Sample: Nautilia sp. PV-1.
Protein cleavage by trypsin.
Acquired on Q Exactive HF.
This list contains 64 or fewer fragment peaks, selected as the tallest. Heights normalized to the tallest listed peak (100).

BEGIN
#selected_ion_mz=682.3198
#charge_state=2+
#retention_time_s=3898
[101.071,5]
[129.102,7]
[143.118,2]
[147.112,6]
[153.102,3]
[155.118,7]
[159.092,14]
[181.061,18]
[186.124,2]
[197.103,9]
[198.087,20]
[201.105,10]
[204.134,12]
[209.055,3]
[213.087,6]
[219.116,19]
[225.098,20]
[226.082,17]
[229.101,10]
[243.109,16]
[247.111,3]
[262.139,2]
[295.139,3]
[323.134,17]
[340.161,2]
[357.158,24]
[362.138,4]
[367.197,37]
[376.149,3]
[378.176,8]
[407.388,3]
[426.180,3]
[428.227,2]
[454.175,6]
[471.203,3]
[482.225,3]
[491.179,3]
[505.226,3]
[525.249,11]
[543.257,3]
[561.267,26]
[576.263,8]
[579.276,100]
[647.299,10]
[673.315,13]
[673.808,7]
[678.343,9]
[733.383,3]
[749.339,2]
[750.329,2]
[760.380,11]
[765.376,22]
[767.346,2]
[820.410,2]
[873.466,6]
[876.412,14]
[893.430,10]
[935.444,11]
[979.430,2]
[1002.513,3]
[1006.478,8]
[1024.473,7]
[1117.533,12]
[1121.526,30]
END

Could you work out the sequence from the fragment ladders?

The precursor has m/z 682.3198 and charge 2+, which gives a neutral mass of 1362.625 Da.

y ladder (C-terminus first), start = water + proton (19.018):
y1 147.112: +128.094 = K
y2 262.139: +115.027 = D
y4 505.226: +243.087 = a gap consistent with D + Q, or E + N, or G + W
y5 576.263: +71.037 = A
y6 647.299: +71.036 = A
y7 760.380: +113.081 = L/I
y8 873.466: +113.086 = L/I
y9 1002.513: +129.047 = E
y10 1117.533: +115.020 = D
Delta (MH+ - last y): 246.10 = a gap consistent with M(+15.99) + V

b series, N-terminal end first, starting from the mass of a proton (1.007):
b2 247.111: +246.104 = a gap consistent with M(+15.99) + V
b3 362.138: +115.027 = D
b4 491.179: +129.041 = E

What the steps support is {246.104}DELLAA{243.087}DK; they leave the rest open. Mass does not tell L from I, so L stands for either.

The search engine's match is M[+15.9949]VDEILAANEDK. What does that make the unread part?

The gap of 246.104 is M[+15.9949]V, calculated 246.104.
The gap of 243.087 is NE, calculated 243.086.
The peptide's calculated mass is 1362.634 Da.

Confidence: 0.90
Interpreted peaks: y1-H2O (129.102), y1 (147.112), a2 (219.116), b2-H2O (229.101), b2 (247.111), y2 (262.139), b3 (362.138), y8-H2O 2+ (428.227), b4 (491.179), y4 (505.226), y5 (576.263), y6 (647.299), prec-H2O 2+ (673.315), prec-NH3 2+ (673.808), y7 (760.380), y8 (873.466), y9 (1002.513), y10 (1117.533)